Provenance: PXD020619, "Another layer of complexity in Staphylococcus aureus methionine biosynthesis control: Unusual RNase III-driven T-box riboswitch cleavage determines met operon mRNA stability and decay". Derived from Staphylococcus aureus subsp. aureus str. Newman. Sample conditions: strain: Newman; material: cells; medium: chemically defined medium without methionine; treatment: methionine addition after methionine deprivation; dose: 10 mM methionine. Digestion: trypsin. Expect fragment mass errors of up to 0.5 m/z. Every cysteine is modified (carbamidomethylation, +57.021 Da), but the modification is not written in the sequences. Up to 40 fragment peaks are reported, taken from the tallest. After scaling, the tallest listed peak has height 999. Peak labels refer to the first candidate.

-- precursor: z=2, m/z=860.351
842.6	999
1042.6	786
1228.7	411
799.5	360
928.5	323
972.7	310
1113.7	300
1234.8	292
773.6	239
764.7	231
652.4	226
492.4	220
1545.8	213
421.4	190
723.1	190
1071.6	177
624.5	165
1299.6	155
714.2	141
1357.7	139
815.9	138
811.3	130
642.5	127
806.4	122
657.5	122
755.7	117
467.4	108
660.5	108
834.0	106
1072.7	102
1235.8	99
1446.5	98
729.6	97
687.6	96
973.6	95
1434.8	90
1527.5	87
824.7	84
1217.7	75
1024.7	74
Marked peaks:
421.4 y3
492.4 b5 or y4
652.4 y5
723.1 y12^2
773.6 y13^2
799.5 y6
928.5 y7
1024.7 y8-H2O
1042.6 y8
1113.7 y9
1228.7 y10
1299.6 b12
1357.7 y11
1446.5 b13
1545.8 y13 or b14
Assignment: SSTSEDANEM(+15.99)CAFVR
Estimated confidence: 0.95
Modifications: oxidation on M10
Chemical formula: C67H106N20O29S2
Calculated monoisotopic mass: 1718.6876 Da
Bond coverage: 11 of 14
From protein: Triosephosphate isomerase (tpiA, A6QF83)
Protein positions: 179-193
Species: Staphylococcus aureus
Observed mass: 1718.687 Da
Residues whose order the peaks leave open: C11-A12, V14-R15